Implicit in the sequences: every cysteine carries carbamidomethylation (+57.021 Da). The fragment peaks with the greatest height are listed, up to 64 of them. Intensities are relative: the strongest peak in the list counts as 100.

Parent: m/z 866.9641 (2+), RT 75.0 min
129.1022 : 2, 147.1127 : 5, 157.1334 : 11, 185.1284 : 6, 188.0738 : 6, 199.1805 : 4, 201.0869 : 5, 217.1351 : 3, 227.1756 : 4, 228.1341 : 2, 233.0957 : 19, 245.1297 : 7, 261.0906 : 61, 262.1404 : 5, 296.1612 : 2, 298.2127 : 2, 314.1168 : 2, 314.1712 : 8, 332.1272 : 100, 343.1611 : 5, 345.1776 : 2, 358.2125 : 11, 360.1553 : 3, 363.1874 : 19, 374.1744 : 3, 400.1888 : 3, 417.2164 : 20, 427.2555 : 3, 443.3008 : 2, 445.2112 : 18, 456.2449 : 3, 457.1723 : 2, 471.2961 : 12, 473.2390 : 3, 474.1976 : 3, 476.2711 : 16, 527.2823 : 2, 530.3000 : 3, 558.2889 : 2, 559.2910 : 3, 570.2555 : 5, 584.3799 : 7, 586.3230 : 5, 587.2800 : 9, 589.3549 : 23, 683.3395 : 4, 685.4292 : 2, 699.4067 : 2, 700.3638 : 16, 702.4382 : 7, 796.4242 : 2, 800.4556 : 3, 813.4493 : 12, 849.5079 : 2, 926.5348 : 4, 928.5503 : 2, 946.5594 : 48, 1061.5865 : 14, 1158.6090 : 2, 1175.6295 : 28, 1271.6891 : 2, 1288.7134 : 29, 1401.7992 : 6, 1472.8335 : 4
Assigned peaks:
y1-H2O	129.10
y1	147.11
int(AI-CO)	157.13
int(AI)	185.13
int(IL-CO)	199.18
int(EA)	201.09
int(PF-CO)	217.14
int(IL)	227.18
int(LN)	228.13
a2	233.10
int(PF)	245.13
b2	261.09
y2	262.14
int(EAI-H2O)	296.16
int(AIL)	298.21
b3-H2O	314.12
int(EAI)	314.17
b3	332.13
int(LND)	343.16
y3-H2O	345.18
int(PFI)	358.21
int(DPF)	360.16
y3	363.19
a4	417.22
int(EAIL)	427.26
b4	445.21
int(ILND)	456.24
int(PFIL)	471.30
int(DPFI)	473.24
int(NDPF)	474.20
y4	476.27
int(PFILI)	584.38
y5	589.35
int(PFILIT)	685.43
y6	702.44
y7	849.51
y8-H2O	928.55
y8	946.56
y9	1061.59
y10-NH3	1158.61
y10	1175.63
y11-NH3	1271.69
y11	1288.71
y12	1401.80
y13	1472.83
Candidates:
1) MEAILNDPFILITDK (confidence 99%)
Modified residues: none | Precursor mass error: +1.1 ppm | Bonds covered: 13 of 14 | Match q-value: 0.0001 | Residues the ladder does not order: M1-E2

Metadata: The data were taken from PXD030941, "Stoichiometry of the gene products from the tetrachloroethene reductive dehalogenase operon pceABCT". Sample: Dehalobacter restrictus. Digest: trypsin. Spectra from Orbitrap Exploris 480, fragmentation method HCD.